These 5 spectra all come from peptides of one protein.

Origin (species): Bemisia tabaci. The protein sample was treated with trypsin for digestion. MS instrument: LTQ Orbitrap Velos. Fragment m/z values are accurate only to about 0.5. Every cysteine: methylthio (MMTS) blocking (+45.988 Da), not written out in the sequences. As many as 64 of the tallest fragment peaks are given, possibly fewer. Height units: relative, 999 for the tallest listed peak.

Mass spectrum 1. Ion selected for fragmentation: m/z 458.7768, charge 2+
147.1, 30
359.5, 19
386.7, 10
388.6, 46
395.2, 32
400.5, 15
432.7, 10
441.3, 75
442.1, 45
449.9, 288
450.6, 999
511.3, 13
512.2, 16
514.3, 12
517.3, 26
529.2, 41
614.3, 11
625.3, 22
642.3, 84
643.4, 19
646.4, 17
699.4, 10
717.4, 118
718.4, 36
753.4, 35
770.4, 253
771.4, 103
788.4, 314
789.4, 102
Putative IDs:
* KAAEELKK 99%
Fragment matches: 147.1 -> y1, 449.9 -> parent-H2O++, 511.3 -> b5-H2O, 512.2 -> b5-NH3, 517.3 -> y4, 529.2 -> b5, 625.3 -> b6-NH3, 642.3 -> b6, 643.4 -> b6 isotope, 699.4 -> y6-H2O, 717.4 -> y6, 718.4 -> y6 isotope, 753.4 -> b7-NH3, 770.4 -> b7, 771.4 -> b7 isotope, 788.4 -> y7, 789.4 -> y7 isotope

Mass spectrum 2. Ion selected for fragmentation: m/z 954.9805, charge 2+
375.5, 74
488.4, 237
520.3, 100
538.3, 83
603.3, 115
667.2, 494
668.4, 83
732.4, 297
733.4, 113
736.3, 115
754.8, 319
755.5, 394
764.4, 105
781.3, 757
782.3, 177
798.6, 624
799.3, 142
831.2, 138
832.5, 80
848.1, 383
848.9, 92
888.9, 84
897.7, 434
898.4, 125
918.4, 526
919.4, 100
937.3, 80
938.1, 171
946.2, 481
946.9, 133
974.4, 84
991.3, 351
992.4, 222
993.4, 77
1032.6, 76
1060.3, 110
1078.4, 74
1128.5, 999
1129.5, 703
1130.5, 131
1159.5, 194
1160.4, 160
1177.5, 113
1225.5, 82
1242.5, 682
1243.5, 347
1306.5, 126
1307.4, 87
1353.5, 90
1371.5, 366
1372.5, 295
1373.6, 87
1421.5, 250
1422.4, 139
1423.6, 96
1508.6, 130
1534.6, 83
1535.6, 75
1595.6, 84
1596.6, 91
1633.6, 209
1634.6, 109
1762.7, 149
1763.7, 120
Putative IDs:
* DVVSHENPISVEDLVEK 99%
Fragment matches: 488.4 -> y4, 520.3 -> b5-H2O, 538.3 -> b5, 603.3 -> y5, 667.2 -> b6, 668.4 -> b6 isotope, 732.4 -> y6, 733.4 -> y6 isotope, 754.8 -> y13++, 764.4 -> b7-NH3, 781.3 -> b7, 782.3 -> b7 isotope, 798.6 -> y14++, 831.2 -> y7, 848.1 -> y15++, 897.7 -> y16++, 918.4 -> y8, 919.4 -> y8 isotope, 946.2 -> parent-H2O++, 974.4 -> b9-NH3, 991.3 -> b9, 992.4 -> b9 isotope, 1060.3 -> b10-H2O, 1078.4 -> b10, 1128.5 -> y10, 1129.5 -> y10 isotope, 1159.5 -> b11-H2O, 1177.5 -> b11, 1225.5 -> y11-NH3, 1242.5 -> y11, 1243.5 -> y11 isotope, 1306.5 -> b12, 1307.4 -> b12 isotope, 1353.5 -> y12-H2O, 1371.5 -> y12, 1372.5 -> y12 isotope, 1421.5 -> b13, 1422.4 -> b13 isotope, 1508.6 -> y13, 1534.6 -> b14, 1535.6 -> b14 isotope, 1595.6 -> y14, 1596.6 -> y14 isotope, 1633.6 -> b15, 1634.6 -> b15 isotope, 1762.7 -> b16, 1763.7 -> b16 isotope

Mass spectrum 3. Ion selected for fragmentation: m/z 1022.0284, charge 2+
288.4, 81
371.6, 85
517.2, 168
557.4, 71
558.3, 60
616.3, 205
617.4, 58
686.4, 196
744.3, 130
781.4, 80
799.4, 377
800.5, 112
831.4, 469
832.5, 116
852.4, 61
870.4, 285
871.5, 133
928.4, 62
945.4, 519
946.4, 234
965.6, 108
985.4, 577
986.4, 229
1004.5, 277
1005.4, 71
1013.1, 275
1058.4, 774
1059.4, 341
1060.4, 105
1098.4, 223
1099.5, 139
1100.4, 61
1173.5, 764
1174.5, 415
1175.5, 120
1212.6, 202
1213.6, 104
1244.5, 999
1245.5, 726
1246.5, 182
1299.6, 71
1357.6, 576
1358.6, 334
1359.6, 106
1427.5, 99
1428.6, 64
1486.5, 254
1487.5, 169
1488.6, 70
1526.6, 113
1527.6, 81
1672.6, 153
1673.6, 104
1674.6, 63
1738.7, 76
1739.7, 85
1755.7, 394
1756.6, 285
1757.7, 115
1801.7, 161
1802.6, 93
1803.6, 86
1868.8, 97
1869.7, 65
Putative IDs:
* LKEWEIADLNSQVNDLR 99%
Fragment matches: 288.4 -> y2, 517.2 -> y4, 557.4 -> b4, 616.3 -> y5, 617.4 -> y5 isotope, 686.4 -> b5, 744.3 -> y6, 781.4 -> b6-H2O, 799.4 -> b6, 800.5 -> b6 isotope, 831.4 -> y7, 832.5 -> y7 isotope, 852.4 -> b7-H2O, 870.4 -> b7, 871.5 -> b7 isotope, 928.4 -> y8-NH3, 945.4 -> y8, 946.4 -> y8 isotope, 965.6 -> y16++, 985.4 -> b8, 986.4 -> b8 isotope, 1013.1 -> parent-H2O++, 1058.4 -> y9, 1059.4 -> y9 isotope, 1098.4 -> b9, 1099.5 -> b9 isotope, 1173.5 -> y10, 1174.5 -> y10 isotope, 1212.6 -> b10, 1213.6 -> b10 isotope, 1244.5 -> y11, 1245.5 -> y11 isotope, 1299.6 -> b11, 1357.6 -> y12, 1358.6 -> y12 isotope, 1427.5 -> b12, 1428.6 -> b12 isotope, 1486.5 -> y13, 1487.5 -> y13 isotope, 1526.6 -> b13, 1527.6 -> b13 isotope, 1672.6 -> y14, 1673.6 -> y14 isotope, 1738.7 -> b15-NH3, 1739.7 -> b15-NH3 isotope, 1755.7 -> b15, 1756.6 -> b15 isotope, 1801.7 -> y15, 1802.6 -> y15 isotope, 1868.8 -> b16, 1869.7 -> b16 isotope

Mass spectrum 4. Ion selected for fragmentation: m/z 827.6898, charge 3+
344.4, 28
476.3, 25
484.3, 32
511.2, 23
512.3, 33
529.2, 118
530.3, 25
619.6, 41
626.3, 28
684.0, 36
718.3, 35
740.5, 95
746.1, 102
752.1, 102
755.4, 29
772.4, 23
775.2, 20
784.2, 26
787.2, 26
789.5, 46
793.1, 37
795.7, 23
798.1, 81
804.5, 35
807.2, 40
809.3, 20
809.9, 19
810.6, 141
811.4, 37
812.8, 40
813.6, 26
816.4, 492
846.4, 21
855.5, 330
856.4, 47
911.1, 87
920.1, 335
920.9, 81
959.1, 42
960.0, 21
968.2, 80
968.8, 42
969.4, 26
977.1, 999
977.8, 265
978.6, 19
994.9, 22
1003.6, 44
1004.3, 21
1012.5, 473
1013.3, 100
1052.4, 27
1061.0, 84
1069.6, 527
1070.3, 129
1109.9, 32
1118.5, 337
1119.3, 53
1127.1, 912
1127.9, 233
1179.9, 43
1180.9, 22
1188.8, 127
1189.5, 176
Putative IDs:
* DLDNANEDDLEEICKELWDR 99%
Fragment matches: 476.3 -> y3, 511.2 -> b5-H2O, 529.2 -> b5, 530.3 -> b5 isotope, 626.3 -> b6-NH3, 684.0 -> y10++, 718.3 -> y5, 740.5 -> y11++, 752.1 -> y18+++, 755.4 -> b7-NH3, 772.4 -> b7, 798.1 -> y12++, 855.5 -> y13++, 911.1 -> y14-H2O++, 920.1 -> y14++, 968.2 -> y15-H2O++, 977.1 -> y15++, 1012.5 -> y16++, 1069.6 -> y17++, 1127.1 -> y18++

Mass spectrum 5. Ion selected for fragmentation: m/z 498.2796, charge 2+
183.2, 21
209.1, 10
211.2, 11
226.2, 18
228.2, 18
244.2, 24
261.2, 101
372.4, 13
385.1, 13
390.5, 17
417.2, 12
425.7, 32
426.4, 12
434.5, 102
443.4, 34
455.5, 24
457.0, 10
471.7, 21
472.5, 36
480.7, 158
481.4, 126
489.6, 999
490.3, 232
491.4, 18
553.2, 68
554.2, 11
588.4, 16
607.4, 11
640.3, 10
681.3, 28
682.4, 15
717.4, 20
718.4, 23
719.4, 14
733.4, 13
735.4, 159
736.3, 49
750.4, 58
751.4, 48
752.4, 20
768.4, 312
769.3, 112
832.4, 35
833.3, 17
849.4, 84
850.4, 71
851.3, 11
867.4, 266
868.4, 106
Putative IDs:
* KVSKYENK 99%
Fragment matches: 244.2 -> y2-NH3, 261.2 -> y2, 434.5 -> y7++, 443.4 -> b4, 489.6 -> parent-H2O++, 490.3 -> parent-NH3++, 553.2 -> y4, 554.2 -> y4 isotope, 681.3 -> y5, 682.4 -> y5 isotope, 718.4 -> b6-NH3, 719.4 -> b6-NH3 isotope, 735.4 -> b6, 736.3 -> b6 isotope, 750.4 -> y6-H2O, 768.4 -> y6, 769.3 -> y6 isotope, 832.4 -> b7-NH3, 833.3 -> b7-NH3 isotope, 849.4 -> b7, 867.4 -> y7, 868.4 -> y7 isotope

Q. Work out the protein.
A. Troponin I (BEMITA_LOCUS4324, A0A9P0G4D5).

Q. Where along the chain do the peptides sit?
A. KAAEELKK (60-67), DLDNANEDDLEEICKELWDR (89-108), LKEWEIADLNSQVNDLR (125-141), KVSKYENK (151-158), DVVSHENPISVEDLVEK (275-291).

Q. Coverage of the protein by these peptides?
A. 70 of the 442 residues, or 16%.